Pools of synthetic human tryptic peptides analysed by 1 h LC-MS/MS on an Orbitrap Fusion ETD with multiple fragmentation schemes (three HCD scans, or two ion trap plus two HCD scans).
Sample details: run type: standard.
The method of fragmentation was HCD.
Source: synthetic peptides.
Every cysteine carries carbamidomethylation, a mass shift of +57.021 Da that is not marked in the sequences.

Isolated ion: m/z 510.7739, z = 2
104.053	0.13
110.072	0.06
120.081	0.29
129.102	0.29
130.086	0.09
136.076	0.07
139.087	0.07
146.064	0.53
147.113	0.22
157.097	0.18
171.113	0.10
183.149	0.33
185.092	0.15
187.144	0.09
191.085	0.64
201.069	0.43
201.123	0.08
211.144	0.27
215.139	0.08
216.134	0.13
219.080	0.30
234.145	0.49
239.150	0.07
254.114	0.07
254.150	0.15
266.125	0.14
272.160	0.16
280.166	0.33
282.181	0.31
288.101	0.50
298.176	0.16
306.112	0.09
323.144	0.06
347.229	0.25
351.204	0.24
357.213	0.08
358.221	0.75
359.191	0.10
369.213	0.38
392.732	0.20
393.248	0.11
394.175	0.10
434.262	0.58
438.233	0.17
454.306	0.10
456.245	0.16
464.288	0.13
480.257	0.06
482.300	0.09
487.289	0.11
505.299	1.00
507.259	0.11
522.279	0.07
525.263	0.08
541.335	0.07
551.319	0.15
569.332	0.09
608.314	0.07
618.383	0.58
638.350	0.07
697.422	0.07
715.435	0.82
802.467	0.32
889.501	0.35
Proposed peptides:
- MSSPLASLSK | 99%
Mass error: +1.1 ppm | Explained intensity: 77% | Backbone bonds with an ion: 9 of 9 | Neutral mass: 1019.533 Da | Stretches of unproven order: none
Labelled peaks:
104.053  M immonium
129.102  y1-H2O+
130.086  y1-NH3+
147.113  y1+
157.097  int. SP-CO
183.149  int. PL-CO
185.092  int. SP
191.085  a2+
201.069  b2-H2O+
201.123  int. SL
211.144  int. PL
216.134  y2-H2O+
219.080  b2+
234.145  y2+
254.150  int. LAS-H2O
272.160  int. LAS
280.166  int. SPL-H2O
282.181  int. PLA
288.101  b3-H2O+
298.176  int. SPL
306.112  b3+
347.229  y3+
358.221  y7++
359.191  int. ASLS
369.213  int. SPLA
392.732  y8-H2O++
434.262  y4+
482.300  int. PLASL
487.289  y5-H2O+
505.299  y5+
569.332  int. PLASLS
618.383  y6+
697.422  y7-H2O+
715.435  y7+
802.467  y8+
889.501  y9+